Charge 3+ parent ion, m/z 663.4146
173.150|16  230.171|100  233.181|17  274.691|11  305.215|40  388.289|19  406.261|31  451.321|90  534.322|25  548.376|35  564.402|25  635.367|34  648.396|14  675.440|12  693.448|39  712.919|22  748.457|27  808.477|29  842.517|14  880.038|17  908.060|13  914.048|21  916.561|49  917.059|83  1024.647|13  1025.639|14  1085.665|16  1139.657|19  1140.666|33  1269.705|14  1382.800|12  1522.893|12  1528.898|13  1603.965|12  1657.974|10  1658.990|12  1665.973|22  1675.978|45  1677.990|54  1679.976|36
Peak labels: y1 +K(tmtpro) at 451.321, y2 +L at 564.402, y3 +E at 693.448, y4 +D at 808.477, b1 +(tmtpro)-T at 406.261, b2 +Q at 534.322, b3 +T at 635.367, b4 +L at 748.457, b6²⁺ +K(tmtpro)D at 648.396, b7²⁺ +E at 712.919, y3-H2O at 675.440, cleaved tag at 305.215
Peptide matches:
  (tmtpro)-TQTLK(tmtpro)DELK(tmtpro), secure
Mods: a TMTpro tag on the N-terminus, a TMTpro tag on K5 and a TMTpro tag on K9; Elemental formula: C70[13C]21H157N15[15N]6O26; Calculated mass: 1987.2135 Da; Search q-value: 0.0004; Protein: Prostaglandin-H2 D-isomerase (Ptgds, O09114); Location: 152-160; Protein's organism: Mus musculus

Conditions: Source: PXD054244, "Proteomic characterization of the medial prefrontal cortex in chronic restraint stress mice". Organism of origin: Mus musculus. Recorded for this sample: material: medial prefrontal cortex. Cleavage enzyme: trypsin. Spectrometer: Orbitrap Fusion Lumos.